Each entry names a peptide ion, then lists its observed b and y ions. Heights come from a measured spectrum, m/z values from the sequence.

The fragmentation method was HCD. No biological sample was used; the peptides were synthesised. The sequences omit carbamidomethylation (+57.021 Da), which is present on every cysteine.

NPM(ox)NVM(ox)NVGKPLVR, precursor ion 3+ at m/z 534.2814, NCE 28
175.119 15 y1
212.103 12 b2
242.666 4 y4^2+
335.224 8 y6^2+
359.138 8 b3
384.758 4 y7^2+
441.780 8 y8^2+
484.324 100 y4
515.297 50 y9^2+
564.832 23 y10^2+
572.250 12 b5
612.419 8 y5
621.853 92 y11^2+
669.441 65 y6
695.371 46 y12^2+
719.285 12 b6
743.897 19 y13^2+
833.328 8 b7

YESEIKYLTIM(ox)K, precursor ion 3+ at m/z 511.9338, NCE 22
293.113 26 b2
392.717 3 y6^2+
456.765 3 y7^2+
508.280 8 y4
509.188 3 b4
513.307 11 y8^2+
577.828 3 y9^2+
621.344 100 y10^2+
685.865 26 y11^2+
784.427 4 y6

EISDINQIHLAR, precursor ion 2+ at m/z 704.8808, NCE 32
175.119 17 y1
243.134 19 b2
246.156 25 y2
359.240 29 y3
369.224 2 y6^2+
426.246 9 y7^2+
445.193 18 b4
482.788 12 y8^2+
496.299 63 y4
558.277 7 b5
583.817 26 y10^2+
609.383 36 y5
640.359 4 y11^2+
672.320 2 b6
737.442 30 y6
800.378 4 b7
851.485 89 y7
913.463 2 b8
964.569 27 y8
1050.521 5 b9
1079.596 22 y9
1163.605 1 b10
1166.628 100 y10
1234.643 2 b11

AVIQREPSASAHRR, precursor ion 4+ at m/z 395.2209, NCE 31
171.113 6 b2
175.119 11 y1
234.643 1 y3^2+
313.678 1 y5^2+
349.203 1 b6^2+
389.543 4 y10^3+
392.712 3 y7^2+
432.229 22 y11^3+
441.246 13 b8^2+
469.924 100 y12^3+
502.946 13 y13^3+
505.760 3 y9^2+
626.348 4 y5

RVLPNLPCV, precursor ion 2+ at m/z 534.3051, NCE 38
118.086 5 y1
233.660 2 b4^2+
256.177 6 b2
278.117 49 y2
290.682 1 b5^2+
369.261 33 b3
375.170 62 y3
466.314 2 b4
488.254 3 y4
580.357 100 b5
693.441 59 b6
950.524 3 b8

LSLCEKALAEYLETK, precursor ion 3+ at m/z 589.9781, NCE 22
147.113 1 y1
201.123 26 b2
248.160 12 y2
314.207 2 b3
327.179 3 y5^2+
377.203 5 y3
391.700 2 y6^2+
401.710 5 b7^2+
427.219 7 y7^2+
458.252 9 b8^2+
474.238 2 b4
483.761 4 y8^2+
490.287 9 y4
493.771 8 b9^2+
558.292 10 b10^2+
583.327 3 y10^2+
603.281 3 b5
639.824 6 b11^2+
647.848 9 y11^2+
653.350 21 y5
696.366 3 b12^2+
727.863 53 y12^2+
731.376 2 b6
760.887 3 b13^2+
782.393 22 y6
784.405 100 y13^2+
802.413 16 b7
811.411 1 b14^2+
827.921 86 y14^2+
853.430 26 y7
915.497 7 b8
966.514 3 y8
986.534 3 b9
1037.551 2 y9
1115.577 3 b10

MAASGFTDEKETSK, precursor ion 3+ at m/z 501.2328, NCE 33
147.113 22 y1
203.085 58 b2
234.145 18 y2
274.122 16 b3
335.193 15 y3
361.190 6 y6^2+
418.703 3 y7^2+
464.235 19 y4
469.227 25 y8^2+
542.761 24 y9^2+
571.272 51 y10^2+
592.330 16 y5
614.788 100 y11^2+
650.307 69 y12^2+
685.825 49 y13^2+
721.373 25 y6
836.400 45 y7
937.447 78 y8
1084.516 13 y9
1141.537 21 y10
1228.569 12 y11

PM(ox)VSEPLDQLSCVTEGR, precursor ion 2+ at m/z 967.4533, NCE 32
175.119 5 y1
232.140 12 y2
245.095 64 b2
344.164 25 b3
361.183 3 y3
431.196 8 b4
462.231 9 y4
560.238 12 b5
561.299 4 y5
657.291 2 b6
687.838 7 y12^2+
721.330 7 y6
808.362 17 y7
885.402 2 b8
921.446 10 y8
1049.504 26 y9
1126.545 1 b10
1164.531 14 y10
1277.615 6 y11
1374.668 100 y12
1503.711 14 y13
1590.743 26 y14
1689.811 18 y15

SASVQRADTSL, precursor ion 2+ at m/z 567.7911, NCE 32
132.102 37 y1
159.076 69 b2
219.134 60 y2
246.108 30 b3
315.172 2 b6^2+
320.182 6 y3
345.177 4 b4
408.204 3 b8^2+
435.209 1 y4
445.241 2 y8^2+
458.728 4 b9^2+
473.235 1 b5
488.757 2 y9^2+
629.337 12 b6
662.347 25 y6
700.374 9 b7
790.405 83 y7
815.401 50 b8
889.474 37 y8
916.448 39 b9
976.506 100 y9
1003.480 23 b10
1047.543 3 y10

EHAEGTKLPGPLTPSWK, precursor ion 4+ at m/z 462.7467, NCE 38
147.113 41 y1
259.142 37 y4^2+
267.109 77 b2
333.192 49 y2
338.146 32 b3
377.180 2 b7^2+
420.224 47 y3
433.722 7 b8^2+
467.188 14 b4
510.759 42 b10^2+
517.277 100 y4
524.210 5 b5
559.285 1 b11^2+
618.325 20 y5
625.258 14 b6
731.409 2 y6
753.353 7 b7
866.437 6 b8

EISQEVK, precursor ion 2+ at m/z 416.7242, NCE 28
147.113 24 y1
243.134 5 b2
246.181 20 y2
295.661 16 y5^2+
375.224 16 y3
503.282 11 y4
590.314 100 y5
703.398 2 y6

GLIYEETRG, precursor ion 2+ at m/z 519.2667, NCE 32
171.113 10 b2
232.140 1 y2
284.197 7 b3
333.188 12 y3
377.672 3 y6^2+
462.231 14 y4
591.273 43 y5
754.337 100 y6
867.421 20 y7

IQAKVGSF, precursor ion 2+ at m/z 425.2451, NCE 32
166.086 58 y1
242.150 23 b2
253.118 16 y2
537.303 21 y5
608.340 100 y6
736.399 42 y7

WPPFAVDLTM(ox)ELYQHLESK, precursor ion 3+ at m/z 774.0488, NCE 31
147.113 20 y1
234.145 70 y2
284.139 62 b2
363.187 36 y3
381.192 11 b3
452.730 5 y7^2+
476.271 36 y4
509.272 11 y8^2+
599.298 4 b5
613.330 67 y5
647.311 11 y10^2+
697.835 13 y11^2+
741.389 42 y6
754.377 11 y12^2+
811.890 14 y13^2+
813.393 4 b7
861.424 17 y14^2+
896.943 20 y15^2+
904.452 82 y7
926.477 5 b8
970.477 17 y16^2+
1017.536 29 y8
1019.004 100 y17^2+
1067.530 26 y18^2+
1146.579 29 y9
1293.614 14 y10
1394.662 14 y11
1507.746 11 y12
1622.773 4 y13